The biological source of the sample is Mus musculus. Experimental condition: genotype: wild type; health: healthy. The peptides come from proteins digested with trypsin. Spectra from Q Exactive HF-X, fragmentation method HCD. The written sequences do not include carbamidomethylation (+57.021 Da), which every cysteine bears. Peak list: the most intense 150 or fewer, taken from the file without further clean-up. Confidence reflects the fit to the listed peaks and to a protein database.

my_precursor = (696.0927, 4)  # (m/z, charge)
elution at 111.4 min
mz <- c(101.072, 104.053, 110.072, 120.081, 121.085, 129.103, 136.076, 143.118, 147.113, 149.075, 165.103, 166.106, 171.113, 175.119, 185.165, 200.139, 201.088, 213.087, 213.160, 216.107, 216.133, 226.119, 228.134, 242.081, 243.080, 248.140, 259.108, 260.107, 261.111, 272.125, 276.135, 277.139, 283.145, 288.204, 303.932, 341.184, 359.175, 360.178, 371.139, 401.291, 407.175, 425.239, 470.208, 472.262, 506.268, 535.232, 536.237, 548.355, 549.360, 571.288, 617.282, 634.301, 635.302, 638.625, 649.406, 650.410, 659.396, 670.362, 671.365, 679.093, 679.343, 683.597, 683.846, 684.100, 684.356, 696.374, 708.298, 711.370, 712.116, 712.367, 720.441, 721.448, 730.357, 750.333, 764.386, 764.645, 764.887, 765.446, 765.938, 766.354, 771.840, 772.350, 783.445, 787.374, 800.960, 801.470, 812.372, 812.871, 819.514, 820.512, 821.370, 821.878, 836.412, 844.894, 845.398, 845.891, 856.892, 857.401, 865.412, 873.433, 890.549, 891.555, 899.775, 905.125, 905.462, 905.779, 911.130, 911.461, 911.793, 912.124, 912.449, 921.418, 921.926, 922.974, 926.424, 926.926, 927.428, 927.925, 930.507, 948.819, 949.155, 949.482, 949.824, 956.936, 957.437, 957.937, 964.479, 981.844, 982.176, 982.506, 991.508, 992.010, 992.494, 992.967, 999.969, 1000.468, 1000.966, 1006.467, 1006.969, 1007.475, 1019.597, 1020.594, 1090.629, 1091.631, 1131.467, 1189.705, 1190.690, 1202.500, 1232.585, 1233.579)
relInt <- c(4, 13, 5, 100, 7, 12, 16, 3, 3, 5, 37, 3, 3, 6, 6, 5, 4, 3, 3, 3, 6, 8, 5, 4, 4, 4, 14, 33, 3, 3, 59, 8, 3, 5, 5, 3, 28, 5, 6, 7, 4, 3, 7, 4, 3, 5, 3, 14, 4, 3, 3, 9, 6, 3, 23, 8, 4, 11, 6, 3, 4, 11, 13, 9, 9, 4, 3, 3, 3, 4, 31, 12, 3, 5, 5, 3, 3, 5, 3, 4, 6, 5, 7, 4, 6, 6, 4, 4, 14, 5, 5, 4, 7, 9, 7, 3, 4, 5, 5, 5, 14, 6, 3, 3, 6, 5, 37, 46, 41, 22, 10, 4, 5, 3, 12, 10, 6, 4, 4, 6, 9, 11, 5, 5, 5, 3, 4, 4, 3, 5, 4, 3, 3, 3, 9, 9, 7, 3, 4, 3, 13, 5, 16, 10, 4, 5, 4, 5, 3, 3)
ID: MKVPDVLFYDNVQHMVVMEDMLK (confident, 99%)
Modified residues: none; Chemical formula: C124H197N29O35S4; Monoisotopic mass: 2780.3410 Da; Precursor error: +0.3 ppm; Backbone bonds with an ion: 14 of 22; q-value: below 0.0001; Protein: von Willebrand factor A domain-containing protein 8 (Vwa8, Q8CC88); Protein positions: 746-768; Residues whose order the peaks leave open: M1-D5, H14-M15, M18-E19, D20-L22
Peak identities:
immonium Q: 101.072
immonium M: 104.053
immonium H: 110.072
immonium F: 120.081
immonium F M+1: 121.085
y1-H2O+: 129.103
immonium Y: 136.076
y1+: 147.113
int(PDVL): 425.239
y4+: 506.268
b5+: 571.288
b6+: 670.362
b6+ M+1: 671.365
b12++: 711.370
y12++: 730.357
b7-H2O+: 765.446
y6+: 766.354
b7+: 783.445
y13++: 787.374
y14++: 844.894
y14++ M+1: 845.398
y7+: 865.412
y15++: 926.424
y15++ M+1: 926.926
y15++ M+2: 927.428
y15++ M+3: 927.925
b8+: 930.507
y8+: 964.479
y16++: 999.969
y16++ M+1: 1000.468
y16++ M+2: 1000.966
y10+: 1232.585
y10+ M+1: 1233.579
Likely also present: FQMQVLPQCGHAVHEDAPDKVAEAVATFLIR (5+, m/z 696.36): y1+ 175.119, b2+ 276.135, y2+ 288.204, y3+ 401.291, b3+ 407.175, b4+ 535.232, y4+ 548.355, b5+ 634.301, y5+ 649.406, y6+ 720.441, y7+ 819.514, y8+ 890.549, y10+ 1090.629